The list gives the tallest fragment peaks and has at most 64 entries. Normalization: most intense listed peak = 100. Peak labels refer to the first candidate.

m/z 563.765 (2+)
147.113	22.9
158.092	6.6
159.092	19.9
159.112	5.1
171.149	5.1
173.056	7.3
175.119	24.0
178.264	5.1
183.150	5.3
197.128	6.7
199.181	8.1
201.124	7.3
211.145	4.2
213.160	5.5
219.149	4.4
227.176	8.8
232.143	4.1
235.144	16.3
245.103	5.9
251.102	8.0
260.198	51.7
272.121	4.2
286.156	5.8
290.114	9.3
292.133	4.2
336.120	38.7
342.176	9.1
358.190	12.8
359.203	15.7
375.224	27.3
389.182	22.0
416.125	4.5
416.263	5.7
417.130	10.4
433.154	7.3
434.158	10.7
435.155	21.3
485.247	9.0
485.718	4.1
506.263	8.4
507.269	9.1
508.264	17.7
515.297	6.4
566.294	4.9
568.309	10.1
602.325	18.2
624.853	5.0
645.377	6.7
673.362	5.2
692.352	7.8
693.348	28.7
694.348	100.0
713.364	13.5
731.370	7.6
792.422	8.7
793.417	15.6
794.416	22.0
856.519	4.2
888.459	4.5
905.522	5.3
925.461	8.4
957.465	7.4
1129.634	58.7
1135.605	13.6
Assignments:
mz,ion
147.11,y1
260.20,y2
375.22,y3
506.26,y4
692.35,y5
173.06,b2
336.12,b3
433.15,int WMD
159.09,imm(W)
Best candidate: GDYVWMDLK
Estimated confidence: 99%
PTMs: none | Molecular formula: C52H75N11O15S | Monoisotopic mass: 1125.5165 Da | Bonds covered: 7 of 8 | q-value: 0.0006

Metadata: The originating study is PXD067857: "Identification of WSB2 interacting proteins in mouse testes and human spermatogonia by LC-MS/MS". Species in the dataset: Homo sapiens and Mus musculus. Anti-WSB2 or IgG immunoprecipitation with Protein A Dynabeads, SDS elution, SDS-PAGE, in-gel reduction, alkylation and trypsin digestion, C18 StageTip cleanup; Orbitrap Fusion Lumos HCD, label-free quantification. Recorded for this sample: material: testis lysate; treatment: anti-WSB2 pull-down. Digestion enzyme: trypsin. For these measurements the instrument was Orbitrap Fusion Lumos. Multiply charged fragments may be listed at their singly charged m/z, since the data were charge-deconvoluted.